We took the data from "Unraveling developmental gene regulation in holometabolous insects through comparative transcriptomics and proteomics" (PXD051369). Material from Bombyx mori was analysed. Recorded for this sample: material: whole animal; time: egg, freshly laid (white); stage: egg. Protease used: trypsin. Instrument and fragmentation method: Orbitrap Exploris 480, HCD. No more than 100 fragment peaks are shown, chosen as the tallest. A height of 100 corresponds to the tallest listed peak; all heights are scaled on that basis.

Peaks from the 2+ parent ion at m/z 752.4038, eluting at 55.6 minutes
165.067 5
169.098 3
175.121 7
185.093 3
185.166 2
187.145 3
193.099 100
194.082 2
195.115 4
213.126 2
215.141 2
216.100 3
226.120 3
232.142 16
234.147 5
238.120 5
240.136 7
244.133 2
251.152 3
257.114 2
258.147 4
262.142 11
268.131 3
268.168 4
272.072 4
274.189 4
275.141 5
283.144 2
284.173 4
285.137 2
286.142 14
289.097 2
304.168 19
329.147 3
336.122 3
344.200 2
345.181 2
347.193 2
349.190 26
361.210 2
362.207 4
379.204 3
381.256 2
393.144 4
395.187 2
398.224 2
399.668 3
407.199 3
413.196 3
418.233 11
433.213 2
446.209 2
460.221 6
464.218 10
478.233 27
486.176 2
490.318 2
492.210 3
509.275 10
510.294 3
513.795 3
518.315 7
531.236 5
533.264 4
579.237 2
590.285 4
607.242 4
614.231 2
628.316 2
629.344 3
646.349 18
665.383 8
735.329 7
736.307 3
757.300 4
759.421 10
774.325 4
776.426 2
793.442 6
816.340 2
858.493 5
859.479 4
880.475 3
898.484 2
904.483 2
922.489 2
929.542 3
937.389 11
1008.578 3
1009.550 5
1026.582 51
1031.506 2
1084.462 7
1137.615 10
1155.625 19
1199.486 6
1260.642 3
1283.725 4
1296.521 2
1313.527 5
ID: [Carbamidomethyl]-YKEPAVIHFQSK 75% / YK[Carbamidomethyl]EPAVIHFQSK 15%
Labelled peaks (first sequence):
mz,ion
193.099,a(1)
1026.582,y(9)
478.233,b(3)
349.190,b(2)
1155.625,y(10)
759.421,y(6)
1137.615,y(10)-H2O
509.275,y(4)
665.383,internal PAVIHF
518.315,internal PAVIH
240.136,internal KE-H2O
460.221,b(3)-H2O
234.147,y(2)
858.493,y(7)
1009.550,y(9)-NH3
1283.725,y(11)
268.168,internal PAV
362.207,y(3)
258.147,internal KE
216.100,internal QS
169.098,internal PA
513.795,y(9)^2+
1008.578,y(9)-H2O
251.152,internal IH
413.196,internal HFQ
285.137,internal HF
345.181,y(3)-NH3
344.200,y(3)-H2O
398.224,internal IHF
381.256,internal PAVI
628.316,b(5)-H2O